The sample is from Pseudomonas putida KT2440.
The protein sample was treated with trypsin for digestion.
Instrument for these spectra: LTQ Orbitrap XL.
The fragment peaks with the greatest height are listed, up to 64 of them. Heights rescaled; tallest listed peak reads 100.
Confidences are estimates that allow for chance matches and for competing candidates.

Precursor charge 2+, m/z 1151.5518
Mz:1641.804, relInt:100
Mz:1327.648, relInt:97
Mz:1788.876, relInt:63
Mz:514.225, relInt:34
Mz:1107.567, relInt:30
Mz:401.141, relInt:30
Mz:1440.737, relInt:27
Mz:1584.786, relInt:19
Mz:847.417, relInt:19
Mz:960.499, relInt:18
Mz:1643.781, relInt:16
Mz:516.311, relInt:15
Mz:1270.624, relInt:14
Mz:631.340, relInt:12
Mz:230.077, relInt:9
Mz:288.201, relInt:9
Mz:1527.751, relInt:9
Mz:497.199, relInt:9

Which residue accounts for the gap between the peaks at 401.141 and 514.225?
The residue mass of leucine or isoleucine (L/I) is 113.084, which matches the gap of 113.084.

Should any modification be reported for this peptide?
Nope.

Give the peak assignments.
* 288.201 = y(2)
* 516.311 = y(4)
* 631.340 = y(5)
* 847.417 = y(7)
* 960.499 = y(8)
* 1107.567 = y(9)
* 1270.624 = y(10)
* 1327.648 = y(11)
* 1440.737 = y(12)
* 1527.751 = y(13)
* 1584.786 = y(14)
* 1641.804 = y(15)
* 1788.876 = y(16)
* 230.077 = b(2)
* 401.141 = b(4)
* 514.225 = b(5)
* 497.199 = b(5)-NH3

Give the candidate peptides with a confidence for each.
NDGNLFGGSIGYFLTDDVELR
Certainty: confident

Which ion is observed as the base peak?
That peak, m/z 1641.804, is y(15): the last 15 residues (GGSIGYFLTDDVELR), charge 1+.